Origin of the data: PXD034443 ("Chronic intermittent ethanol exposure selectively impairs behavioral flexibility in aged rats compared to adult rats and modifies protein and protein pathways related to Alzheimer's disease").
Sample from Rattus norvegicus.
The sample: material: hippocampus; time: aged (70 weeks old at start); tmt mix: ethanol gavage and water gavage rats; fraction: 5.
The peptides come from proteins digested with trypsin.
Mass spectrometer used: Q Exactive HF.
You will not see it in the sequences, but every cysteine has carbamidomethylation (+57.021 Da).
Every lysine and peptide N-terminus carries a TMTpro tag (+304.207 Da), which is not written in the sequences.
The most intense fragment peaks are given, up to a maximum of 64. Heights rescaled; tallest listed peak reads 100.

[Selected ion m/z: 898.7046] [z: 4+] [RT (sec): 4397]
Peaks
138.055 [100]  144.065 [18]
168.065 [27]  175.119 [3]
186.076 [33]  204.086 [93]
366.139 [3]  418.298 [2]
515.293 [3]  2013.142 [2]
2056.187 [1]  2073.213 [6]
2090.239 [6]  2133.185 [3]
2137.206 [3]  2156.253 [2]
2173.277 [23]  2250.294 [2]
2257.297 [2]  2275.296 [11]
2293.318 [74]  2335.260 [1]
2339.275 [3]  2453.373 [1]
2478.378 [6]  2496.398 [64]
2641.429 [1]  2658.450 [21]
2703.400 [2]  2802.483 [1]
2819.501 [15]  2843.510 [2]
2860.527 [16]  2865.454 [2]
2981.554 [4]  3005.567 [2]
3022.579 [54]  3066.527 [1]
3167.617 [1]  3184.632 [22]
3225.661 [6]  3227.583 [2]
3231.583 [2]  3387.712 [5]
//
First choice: not identified
Observed mass: 3590.789 Da